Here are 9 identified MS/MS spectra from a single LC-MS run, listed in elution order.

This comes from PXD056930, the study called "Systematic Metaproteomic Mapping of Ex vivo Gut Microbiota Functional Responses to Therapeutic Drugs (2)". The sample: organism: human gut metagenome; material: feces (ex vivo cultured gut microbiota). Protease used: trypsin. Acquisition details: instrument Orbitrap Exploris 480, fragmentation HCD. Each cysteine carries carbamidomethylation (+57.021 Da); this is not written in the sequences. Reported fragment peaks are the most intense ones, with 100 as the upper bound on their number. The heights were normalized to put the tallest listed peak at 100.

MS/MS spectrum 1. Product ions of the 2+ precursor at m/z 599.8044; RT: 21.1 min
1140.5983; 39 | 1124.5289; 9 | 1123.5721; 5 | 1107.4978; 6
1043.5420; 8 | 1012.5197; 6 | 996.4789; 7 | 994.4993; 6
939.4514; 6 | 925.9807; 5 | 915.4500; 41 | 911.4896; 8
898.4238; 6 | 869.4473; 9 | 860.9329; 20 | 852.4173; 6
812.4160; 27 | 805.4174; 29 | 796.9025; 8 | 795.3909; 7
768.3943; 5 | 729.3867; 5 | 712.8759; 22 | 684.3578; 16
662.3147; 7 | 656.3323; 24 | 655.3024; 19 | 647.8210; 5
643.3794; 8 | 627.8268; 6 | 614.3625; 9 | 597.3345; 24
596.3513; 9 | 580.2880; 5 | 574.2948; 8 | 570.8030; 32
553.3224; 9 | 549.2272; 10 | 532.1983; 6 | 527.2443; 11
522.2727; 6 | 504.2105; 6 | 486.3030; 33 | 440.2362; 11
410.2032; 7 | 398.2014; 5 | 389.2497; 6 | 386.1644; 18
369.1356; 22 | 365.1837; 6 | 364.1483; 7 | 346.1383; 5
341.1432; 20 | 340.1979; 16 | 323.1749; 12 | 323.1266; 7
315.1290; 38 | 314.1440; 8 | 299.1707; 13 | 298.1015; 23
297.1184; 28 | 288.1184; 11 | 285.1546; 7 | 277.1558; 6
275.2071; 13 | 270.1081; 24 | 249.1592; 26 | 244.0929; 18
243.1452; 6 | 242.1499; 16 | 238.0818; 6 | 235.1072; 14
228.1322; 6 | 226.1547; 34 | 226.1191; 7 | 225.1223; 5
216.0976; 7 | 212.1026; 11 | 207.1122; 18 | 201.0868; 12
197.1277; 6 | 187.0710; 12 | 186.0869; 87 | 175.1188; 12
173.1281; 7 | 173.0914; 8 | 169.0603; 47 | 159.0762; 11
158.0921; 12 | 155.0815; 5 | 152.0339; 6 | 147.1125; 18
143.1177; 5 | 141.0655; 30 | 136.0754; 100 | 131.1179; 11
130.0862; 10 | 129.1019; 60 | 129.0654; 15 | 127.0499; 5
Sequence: DATVQMLGHAR
Confidence in the match: very likely
Close rivals: none
Formula: C49H83N17O16S | Precursor error: +1.5 ppm | Backbone bonds with an ion: 7 of 10 | Residues the ladder does not order: D1-A2, G8-A10
Ions assigned: 158.0921 y1-NH3; 159.0762 a2; 169.0603 b2-H2O; 175.1188 y1; 187.0710 b2; 270.1081 b3-H2O; 288.1184 b3; 398.2014 y7-NH3++; 440.2362 y4; 553.3224 y5; 684.3578 y6; 795.3909 y7-NH3; 812.4160 y7; 911.4896 y8; 1012.5197 y9
Likely interfering peptide: ANEAYLQGQLGNPKGEDQPNKK, charge 4, m/z 600.55; its peaks: 147.1125 y1; 186.0869 b2; 275.2071 y2; 315.1290 b3; 386.1644 b4; 389.2497 y3; 486.3030 y4; 549.2272 b5; 614.3625 y5; 662.3147 b6; 729.3867 y6; 915.4500 y8; 1043.5420 y9; 1140.5983 y10

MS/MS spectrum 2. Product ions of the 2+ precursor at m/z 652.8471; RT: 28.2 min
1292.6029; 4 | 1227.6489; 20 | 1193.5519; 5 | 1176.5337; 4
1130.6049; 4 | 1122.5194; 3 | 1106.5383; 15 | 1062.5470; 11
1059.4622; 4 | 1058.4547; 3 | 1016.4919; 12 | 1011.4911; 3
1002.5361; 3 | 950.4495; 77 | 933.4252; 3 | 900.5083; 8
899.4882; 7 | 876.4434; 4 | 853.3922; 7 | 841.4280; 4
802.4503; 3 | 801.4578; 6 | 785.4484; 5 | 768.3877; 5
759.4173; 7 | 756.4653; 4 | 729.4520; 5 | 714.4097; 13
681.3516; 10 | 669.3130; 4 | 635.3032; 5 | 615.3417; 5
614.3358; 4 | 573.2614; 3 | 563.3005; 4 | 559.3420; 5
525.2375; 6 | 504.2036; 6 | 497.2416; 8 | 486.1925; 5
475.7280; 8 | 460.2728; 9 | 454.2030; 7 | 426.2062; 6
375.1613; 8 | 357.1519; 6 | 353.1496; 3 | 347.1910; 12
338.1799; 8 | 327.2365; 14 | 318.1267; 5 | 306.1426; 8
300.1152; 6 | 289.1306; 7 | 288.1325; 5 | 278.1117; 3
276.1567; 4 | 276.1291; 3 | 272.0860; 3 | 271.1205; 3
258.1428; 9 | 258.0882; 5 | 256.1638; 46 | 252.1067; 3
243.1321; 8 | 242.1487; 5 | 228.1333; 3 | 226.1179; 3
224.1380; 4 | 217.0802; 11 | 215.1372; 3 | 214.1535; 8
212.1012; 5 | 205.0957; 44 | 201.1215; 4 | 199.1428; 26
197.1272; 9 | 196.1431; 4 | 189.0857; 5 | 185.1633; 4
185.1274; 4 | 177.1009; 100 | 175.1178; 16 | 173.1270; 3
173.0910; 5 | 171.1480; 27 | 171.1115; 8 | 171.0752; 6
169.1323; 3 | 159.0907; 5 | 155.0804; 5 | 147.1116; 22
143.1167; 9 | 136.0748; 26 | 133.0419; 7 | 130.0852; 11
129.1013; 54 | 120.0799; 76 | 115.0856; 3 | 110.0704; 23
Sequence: VVGVPGDTIEYR
Confidence in the match: near certain
Close rivals: none
Formula: C58H93N15O19 | Precursor error: +1.9 ppm | Backbone bonds with an ion: 7 of 11 | Residues the ladder does not order: G6-D7, T8-E10
Ions assigned: 136.0748 immonium Y; 171.1480 a2; 175.1178 y1; 199.1428 b2; 256.1638 b3; 338.1799 y2; 475.7280 y8++; 681.3516 y5; 853.3922 y7; 933.4252 y8-NH3; 950.4495 y8; 1106.5383 y10
Likely interfering peptide: GFATTNHPGATGDGLVLAEK, charge 3, m/z 652.67; its peaks: 147.1116 y1; 205.0957 b2; 347.1910 y3; 460.2728 y4; 559.3420 y5; 1002.5361 y10; 1227.6489 y13

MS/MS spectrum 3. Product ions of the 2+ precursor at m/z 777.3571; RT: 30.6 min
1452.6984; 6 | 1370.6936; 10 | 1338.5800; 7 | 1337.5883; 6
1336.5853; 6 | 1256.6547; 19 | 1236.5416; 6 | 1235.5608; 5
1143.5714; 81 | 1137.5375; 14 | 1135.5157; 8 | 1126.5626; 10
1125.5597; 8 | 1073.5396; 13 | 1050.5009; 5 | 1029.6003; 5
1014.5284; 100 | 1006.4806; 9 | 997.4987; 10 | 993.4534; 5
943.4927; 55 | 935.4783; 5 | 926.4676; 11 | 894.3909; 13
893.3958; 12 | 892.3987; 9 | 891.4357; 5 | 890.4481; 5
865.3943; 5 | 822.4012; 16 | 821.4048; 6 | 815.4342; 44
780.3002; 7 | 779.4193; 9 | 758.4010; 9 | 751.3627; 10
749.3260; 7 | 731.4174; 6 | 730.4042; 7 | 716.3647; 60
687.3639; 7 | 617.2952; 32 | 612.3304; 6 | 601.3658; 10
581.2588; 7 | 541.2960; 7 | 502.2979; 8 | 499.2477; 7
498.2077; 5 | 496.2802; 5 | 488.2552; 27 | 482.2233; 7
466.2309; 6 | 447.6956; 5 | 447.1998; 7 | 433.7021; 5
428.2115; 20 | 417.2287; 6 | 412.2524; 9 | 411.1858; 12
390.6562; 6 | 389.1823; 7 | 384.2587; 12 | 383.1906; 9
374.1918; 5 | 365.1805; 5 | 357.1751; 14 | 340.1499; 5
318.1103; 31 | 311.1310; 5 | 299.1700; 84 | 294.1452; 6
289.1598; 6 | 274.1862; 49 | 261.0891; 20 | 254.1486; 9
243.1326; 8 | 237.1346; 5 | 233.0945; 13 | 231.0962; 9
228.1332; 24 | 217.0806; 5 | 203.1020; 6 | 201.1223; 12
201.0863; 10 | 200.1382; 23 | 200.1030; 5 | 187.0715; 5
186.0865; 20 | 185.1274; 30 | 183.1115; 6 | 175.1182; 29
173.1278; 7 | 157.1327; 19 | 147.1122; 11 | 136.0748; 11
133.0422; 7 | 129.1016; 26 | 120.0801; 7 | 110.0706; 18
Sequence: MEGVSDIAGIDTAM(+15.99)K
Confidence in the match: very likely
Close rivals: none
Formula: C63H108N16O25S2 | Precursor error: -7.5 ppm | Backbone bonds with an ion: 12 of 14 | Residues the ladder does not order: M1-E2, G9-I10
Ions assigned: 129.1016 y1-H2O; 147.1122 y1; 233.0945 a2; 261.0891 b2; 294.1452 y2; 318.1103 b3; 365.1805 y3; 466.2309 y4; 581.2588 y5; 687.3639 y7-CH4SO; 751.3627 y7; 758.4010 y8-CH4SO; 822.4012 y8; 935.4783 y9; 1050.5009 y10; 1073.5396 y11-CH4SO; 1137.5375 y11
Likely interfering peptide: VHHCMGGLVTDDNCEVLDVR, charge 3, m/z 776.02; its peaks: 175.1182 y1; 237.1346 b2; 274.1862 y2; 374.1918 b3; 502.2979 y4; 601.3658 y5; 730.4042 y6

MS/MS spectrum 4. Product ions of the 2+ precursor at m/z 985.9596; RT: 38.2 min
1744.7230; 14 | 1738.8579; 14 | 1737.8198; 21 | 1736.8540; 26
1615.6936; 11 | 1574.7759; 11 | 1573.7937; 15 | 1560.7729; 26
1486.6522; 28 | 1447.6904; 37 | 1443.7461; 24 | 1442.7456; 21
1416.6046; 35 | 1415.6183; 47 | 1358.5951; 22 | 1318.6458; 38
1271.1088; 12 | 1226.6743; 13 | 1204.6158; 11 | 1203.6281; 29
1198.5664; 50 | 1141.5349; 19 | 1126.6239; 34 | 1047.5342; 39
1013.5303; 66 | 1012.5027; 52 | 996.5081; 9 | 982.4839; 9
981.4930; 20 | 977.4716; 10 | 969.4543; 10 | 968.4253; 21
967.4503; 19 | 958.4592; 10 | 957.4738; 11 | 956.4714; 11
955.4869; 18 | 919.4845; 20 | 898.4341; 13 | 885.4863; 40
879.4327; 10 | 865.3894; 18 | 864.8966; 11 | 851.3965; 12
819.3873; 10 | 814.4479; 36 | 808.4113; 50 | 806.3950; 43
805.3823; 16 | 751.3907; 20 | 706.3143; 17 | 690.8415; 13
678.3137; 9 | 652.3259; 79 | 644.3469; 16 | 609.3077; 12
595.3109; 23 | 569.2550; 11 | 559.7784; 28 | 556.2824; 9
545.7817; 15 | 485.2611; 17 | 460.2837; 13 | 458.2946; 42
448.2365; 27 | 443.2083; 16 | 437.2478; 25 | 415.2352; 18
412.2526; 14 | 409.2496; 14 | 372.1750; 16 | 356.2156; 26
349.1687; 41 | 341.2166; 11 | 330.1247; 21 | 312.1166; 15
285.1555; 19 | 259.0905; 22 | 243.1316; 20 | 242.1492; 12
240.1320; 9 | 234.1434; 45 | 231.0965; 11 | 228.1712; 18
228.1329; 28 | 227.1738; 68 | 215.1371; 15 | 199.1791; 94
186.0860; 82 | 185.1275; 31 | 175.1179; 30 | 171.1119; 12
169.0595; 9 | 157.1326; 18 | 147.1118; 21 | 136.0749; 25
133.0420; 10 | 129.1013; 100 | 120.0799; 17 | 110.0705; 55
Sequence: IIEEAGCGEGFGVGFVDSK
Confidence in the match: near certain
Close rivals: none
Formula: C86H131N21O30S | Precursor error: -2.3 ppm | Backbone bonds with an ion: 16 of 18 | Residues the ladder does not order: G14-F15
Ions assigned: 120.0799 immonium F; 129.1013 y1-H2O; 133.0420 immonium C(cam); 147.1118 y1; 199.1791 a2; 227.1738 b2; 234.1434 y2; 312.1166 int. EEA-H2O; 330.1247 int. EEA; 349.1687 y3; 356.2156 b3; 372.1750 int. IEE; 443.2083 int. IEEA; 448.2365 y4; 485.2611 b4; 652.3259 y6; 751.3907 y7; 808.4113 y8; 955.4869 y9; 1012.5027 y10; 1141.5349 y11; 1198.5664 y12; 1358.5951 y13; 1415.6183 y14; 1486.6522 y15; 1615.6936 y16; 1744.7230 y17
Likely interfering peptide: ANVKPEQVDHVYMGCVIQAGLGQNVAR, charge 3, m/z 985.16; its peaks: 175.1179 y1; 186.0860 b2; 285.1555 b3; 644.3469 y6; 814.4479 y8; 885.4863 y9; 981.4930 b9; 1126.6239 y11; 1442.7456 y14; 1736.8540 y16

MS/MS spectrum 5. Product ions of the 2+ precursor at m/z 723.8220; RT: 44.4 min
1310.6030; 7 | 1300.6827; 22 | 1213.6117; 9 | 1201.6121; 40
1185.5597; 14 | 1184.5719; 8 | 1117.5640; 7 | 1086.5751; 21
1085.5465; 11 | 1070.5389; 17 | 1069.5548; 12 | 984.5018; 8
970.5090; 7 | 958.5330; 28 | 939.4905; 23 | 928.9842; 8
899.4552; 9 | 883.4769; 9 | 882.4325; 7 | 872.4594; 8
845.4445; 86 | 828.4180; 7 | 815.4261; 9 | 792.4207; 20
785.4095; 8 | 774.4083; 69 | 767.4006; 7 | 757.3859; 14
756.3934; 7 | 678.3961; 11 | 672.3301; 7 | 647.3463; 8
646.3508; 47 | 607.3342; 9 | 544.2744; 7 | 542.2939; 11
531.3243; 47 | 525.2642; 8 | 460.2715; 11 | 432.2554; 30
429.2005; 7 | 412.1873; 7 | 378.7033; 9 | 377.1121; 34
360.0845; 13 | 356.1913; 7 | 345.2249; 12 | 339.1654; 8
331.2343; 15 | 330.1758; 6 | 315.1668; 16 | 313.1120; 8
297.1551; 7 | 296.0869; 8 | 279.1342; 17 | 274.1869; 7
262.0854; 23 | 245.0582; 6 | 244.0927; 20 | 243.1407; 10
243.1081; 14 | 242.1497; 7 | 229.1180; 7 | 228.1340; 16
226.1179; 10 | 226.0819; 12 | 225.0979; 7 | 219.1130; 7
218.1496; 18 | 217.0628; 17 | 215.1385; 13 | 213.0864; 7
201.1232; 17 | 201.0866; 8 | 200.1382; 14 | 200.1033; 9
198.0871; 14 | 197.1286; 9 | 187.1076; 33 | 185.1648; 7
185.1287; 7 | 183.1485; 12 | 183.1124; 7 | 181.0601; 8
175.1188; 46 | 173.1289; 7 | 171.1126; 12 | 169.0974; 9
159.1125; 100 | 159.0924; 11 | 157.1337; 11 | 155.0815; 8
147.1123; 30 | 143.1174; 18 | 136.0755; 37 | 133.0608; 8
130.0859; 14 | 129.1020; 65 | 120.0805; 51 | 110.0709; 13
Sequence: M(+15.99)NDMFNAFELAK
Confidence in the match: near certain
Close rivals: none
Formula: C63H95N15O20S2 | Precursor error: -1.7 ppm | Backbone bonds with an ion: 8 of 11 | Residues the ladder does not order: M1-N2, N6-F8
Ions assigned: 120.0805 immonium F; 129.1020 y1-H2O; 130.0859 y1-NH3; 147.1123 y1; 198.0871 b2-CH4SO; 200.1382 y2-H2O; 201.1232 y2-NH3; 218.1496 y2; 245.0582 b2-NH3; 262.0854 b2; 313.1120 b3-CH4SO; 331.2343 y3; 360.0845 b3-NH3; 377.1121 b3; 460.2715 y4; 774.4083 y7-H2O; 792.4207 y7; 939.4905 y8; 1070.5389 y9; 1185.5597 y10

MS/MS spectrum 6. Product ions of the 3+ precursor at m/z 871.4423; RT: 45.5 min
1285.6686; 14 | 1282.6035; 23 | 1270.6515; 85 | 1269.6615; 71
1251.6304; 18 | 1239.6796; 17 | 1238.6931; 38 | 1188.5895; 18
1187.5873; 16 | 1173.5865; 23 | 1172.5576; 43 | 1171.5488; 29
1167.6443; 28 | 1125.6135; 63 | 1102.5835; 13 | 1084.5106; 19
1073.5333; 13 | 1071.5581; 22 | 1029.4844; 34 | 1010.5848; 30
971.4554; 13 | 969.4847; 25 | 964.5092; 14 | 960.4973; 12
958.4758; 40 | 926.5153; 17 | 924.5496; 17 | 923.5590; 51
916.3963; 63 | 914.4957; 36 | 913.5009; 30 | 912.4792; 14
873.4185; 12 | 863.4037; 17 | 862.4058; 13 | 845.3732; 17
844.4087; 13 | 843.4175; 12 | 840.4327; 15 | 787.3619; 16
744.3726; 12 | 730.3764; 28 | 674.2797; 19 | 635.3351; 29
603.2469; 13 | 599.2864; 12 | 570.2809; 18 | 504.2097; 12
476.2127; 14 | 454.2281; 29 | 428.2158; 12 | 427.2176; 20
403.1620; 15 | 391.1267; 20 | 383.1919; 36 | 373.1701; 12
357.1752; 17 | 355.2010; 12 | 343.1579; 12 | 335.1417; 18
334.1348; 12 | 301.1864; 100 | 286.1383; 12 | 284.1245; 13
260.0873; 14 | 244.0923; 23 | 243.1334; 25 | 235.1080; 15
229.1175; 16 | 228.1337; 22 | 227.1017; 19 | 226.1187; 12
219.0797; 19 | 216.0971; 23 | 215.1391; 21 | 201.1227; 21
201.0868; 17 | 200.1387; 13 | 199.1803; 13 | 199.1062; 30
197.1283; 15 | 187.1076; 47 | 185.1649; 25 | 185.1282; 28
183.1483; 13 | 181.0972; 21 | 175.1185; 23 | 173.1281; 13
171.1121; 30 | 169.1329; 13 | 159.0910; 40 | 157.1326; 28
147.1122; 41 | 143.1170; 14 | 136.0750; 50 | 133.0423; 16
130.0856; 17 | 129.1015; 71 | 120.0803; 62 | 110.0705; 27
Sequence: ALAECELEIVSQPTIDITQAEPGK
Confidence in the match: very likely
Close rivals: none
Formula: C112H186N28O41S | Precursor error: -0.0 ppm | Backbone bonds with an ion: 11 of 23 | Residues the ladder does not order: A1-L2, A3-E6, V10-Q12, P13-T14, D16-I17, T18-E21, P22-G23
Ions assigned: 129.1015 y1-H2O; 130.0856 y1-NH3; 133.0423 immonium C(cam); 147.1122 y1; 157.1326 a2; 185.1282 b2; 187.1076 y2-NH3; 284.1245 int. EPG; 301.1864 y3; 357.1752 y7-NH3++; 403.1620 int. CEL; 427.2176 int. PTID; 635.3351 y12++; 674.2797 b6; 730.3764 y7; 787.3619 b7; 840.4327 y16-NH3++; 916.3963 b8; 958.4758 y9; 1029.4844 b9; 1071.5581 y10; 1269.6615 y12

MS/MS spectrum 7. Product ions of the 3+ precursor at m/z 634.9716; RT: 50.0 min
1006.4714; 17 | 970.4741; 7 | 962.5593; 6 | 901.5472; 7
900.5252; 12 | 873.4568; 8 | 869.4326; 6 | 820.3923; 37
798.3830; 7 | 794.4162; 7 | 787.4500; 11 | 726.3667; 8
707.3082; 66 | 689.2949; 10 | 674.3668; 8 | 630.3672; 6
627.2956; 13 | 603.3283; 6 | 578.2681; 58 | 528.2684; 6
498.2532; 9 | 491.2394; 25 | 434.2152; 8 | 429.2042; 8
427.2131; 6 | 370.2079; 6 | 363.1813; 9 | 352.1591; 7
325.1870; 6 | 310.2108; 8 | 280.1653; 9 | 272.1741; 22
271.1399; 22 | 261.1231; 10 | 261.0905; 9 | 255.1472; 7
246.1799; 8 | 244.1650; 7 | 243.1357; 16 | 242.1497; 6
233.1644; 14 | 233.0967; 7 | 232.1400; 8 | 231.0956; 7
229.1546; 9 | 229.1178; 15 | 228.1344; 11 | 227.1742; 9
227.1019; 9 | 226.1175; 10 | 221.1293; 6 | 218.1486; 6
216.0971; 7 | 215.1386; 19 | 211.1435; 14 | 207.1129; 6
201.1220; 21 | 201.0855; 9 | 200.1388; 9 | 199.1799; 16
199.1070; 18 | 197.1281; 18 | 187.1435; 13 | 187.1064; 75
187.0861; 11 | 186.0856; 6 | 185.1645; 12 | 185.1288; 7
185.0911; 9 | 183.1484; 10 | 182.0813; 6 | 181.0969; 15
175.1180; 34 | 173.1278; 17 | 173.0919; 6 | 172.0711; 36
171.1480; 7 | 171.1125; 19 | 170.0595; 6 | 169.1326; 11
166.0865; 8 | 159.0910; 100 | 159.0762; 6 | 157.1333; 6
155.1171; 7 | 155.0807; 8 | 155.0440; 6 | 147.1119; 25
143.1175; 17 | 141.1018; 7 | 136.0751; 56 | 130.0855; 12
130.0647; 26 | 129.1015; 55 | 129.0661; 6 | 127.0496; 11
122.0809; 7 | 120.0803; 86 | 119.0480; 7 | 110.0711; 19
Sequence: GNPTVEAEVWLESGAMGR
Confidence in the match: near certain
Close rivals: none
Formula: C81H127N23O28S | Precursor error: -0.6 ppm | Backbone bonds with an ion: 10 of 17 | Residues the ladder does not order: G1-N2, P3-V9
Ions assigned: 155.0440 b2-NH3; 159.0910 immonium W; 172.0711 b2; 175.1180 y1; 216.0971 int. SGA; 232.1400 y2; 352.1591 b4-H2O; 363.1813 y3; 427.2131 int. PTVE; 434.2152 y4; 491.2394 y5; 498.2532 int. PTVEA; 578.2681 y6; 627.2956 int. PTVEAE; 689.2949 y7-H2O; 707.3082 y7; 820.3923 y8; 1006.4714 y9

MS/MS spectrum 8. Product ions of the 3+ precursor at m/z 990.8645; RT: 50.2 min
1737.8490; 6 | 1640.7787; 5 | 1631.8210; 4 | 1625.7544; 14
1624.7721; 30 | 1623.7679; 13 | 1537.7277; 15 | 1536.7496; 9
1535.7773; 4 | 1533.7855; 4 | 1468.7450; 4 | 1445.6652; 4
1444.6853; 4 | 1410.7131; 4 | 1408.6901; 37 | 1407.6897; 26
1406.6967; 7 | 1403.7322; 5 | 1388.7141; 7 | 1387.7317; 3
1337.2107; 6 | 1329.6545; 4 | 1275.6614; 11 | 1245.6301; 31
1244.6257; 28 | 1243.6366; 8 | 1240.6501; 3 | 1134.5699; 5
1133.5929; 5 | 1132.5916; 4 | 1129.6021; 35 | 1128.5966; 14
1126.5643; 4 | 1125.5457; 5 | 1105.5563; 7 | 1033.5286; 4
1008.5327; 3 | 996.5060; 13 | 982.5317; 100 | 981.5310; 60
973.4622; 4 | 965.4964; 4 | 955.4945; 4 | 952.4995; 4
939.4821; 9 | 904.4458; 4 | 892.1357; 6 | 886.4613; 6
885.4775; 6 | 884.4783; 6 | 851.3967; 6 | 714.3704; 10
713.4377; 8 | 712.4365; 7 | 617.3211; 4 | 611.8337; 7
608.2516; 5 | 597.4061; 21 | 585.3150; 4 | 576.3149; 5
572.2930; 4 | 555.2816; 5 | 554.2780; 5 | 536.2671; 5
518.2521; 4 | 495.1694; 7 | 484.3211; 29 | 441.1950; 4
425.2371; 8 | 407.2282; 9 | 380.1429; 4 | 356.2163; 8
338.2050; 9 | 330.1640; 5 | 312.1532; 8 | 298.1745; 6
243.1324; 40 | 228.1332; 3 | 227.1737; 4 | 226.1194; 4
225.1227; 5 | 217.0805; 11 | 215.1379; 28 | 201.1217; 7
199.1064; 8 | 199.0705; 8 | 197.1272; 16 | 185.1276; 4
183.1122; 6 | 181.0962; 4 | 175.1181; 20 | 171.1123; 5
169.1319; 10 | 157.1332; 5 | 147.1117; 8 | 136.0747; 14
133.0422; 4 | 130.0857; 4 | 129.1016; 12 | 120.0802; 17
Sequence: VPTPTGSTTILTAVVEGNVTKEQINAAMK
Confidence in the match: very likely
Close rivals: none
Formula: C128H220N34O44S | Precursor error: -0.9 ppm | Backbone bonds with an ion: 9 of 28 | Residues the ladder does not order: V1-P2, P4-I10, L11-A13, V15-E16, G17-V19, T20-K21, E22-M28
Ions assigned: 129.1016 y1-H2O; 130.0857 y1-NH3; 147.1117 y1; 169.1319 a2; 197.1272 b2; 298.1745 b3; 886.4613 y8-H2O; 904.4458 y8; 955.4945 b10; 1008.5327 y19++; 1133.5929 y10; 1240.6501 b13; 1329.6545 y12-NH3; 1337.2107 y26++; 1387.7317 y27++; 1403.7322 y13; 1631.8210 y15
Likely interfering peptide: ELLSEYDFPGDDIPVIR, charge 2, m/z 989.50; its peaks: 175.1181 y1; 243.1324 b2; 356.2163 b3; 484.3211 y4; 572.2930 b5; 597.4061 y5; 884.4783 y8; 981.5310 y9; 1128.5966 y10

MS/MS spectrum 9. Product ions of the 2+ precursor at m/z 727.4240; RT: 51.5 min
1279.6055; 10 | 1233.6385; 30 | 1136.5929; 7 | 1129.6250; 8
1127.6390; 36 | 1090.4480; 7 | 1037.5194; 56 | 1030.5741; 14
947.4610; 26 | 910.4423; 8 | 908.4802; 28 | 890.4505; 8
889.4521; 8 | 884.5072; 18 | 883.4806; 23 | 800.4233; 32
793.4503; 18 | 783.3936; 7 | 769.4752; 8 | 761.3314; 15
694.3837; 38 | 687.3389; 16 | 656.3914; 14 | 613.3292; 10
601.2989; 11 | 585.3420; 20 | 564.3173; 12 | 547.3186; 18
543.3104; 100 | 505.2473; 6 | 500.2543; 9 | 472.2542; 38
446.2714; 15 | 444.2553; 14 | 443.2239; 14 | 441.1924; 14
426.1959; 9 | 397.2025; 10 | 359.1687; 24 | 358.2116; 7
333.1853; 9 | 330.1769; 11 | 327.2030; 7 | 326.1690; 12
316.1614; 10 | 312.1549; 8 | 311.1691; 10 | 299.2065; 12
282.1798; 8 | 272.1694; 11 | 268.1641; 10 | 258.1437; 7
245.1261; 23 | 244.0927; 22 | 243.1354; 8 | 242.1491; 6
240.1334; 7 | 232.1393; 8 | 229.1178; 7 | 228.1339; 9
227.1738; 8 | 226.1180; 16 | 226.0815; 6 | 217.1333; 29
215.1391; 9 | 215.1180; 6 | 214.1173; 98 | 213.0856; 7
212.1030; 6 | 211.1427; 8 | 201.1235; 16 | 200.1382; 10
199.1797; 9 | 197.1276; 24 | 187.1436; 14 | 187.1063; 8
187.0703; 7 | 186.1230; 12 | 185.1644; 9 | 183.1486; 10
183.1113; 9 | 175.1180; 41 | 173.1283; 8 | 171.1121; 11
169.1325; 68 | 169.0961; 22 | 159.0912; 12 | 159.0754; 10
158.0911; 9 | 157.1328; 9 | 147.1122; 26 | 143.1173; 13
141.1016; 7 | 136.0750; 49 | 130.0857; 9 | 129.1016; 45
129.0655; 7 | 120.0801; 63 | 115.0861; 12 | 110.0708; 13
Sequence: GGVIPFNLIPAVEK
Confidence in the match: near certain
Close rivals: none
Formula: C69H112N16O18 | Precursor error: -0.4 ppm | Backbone bonds with an ion: 7 of 13 | Residues the ladder does not order: G1-V3, F6-N7, P10-E13
Ions assigned: 120.0801 immonium F; 129.1016 y1-H2O; 130.0857 y1-NH3; 147.1122 y1; 186.1230 a3; 214.1173 b3; 215.1180 b3 13C; 258.1437 y2-H2O; 268.1641 int. PAV; 282.1798 int. IPA; 299.2065 a4; 327.2030 b4; 358.2116 int. IPF; 359.1687 int. PFN; 397.2025 int. PAVE; 472.2542 int. IPFN; 543.3104 y5; 564.3173 y10++; 656.3914 y6; 769.4752 y7; 1030.5741 y9; 1127.6390 y10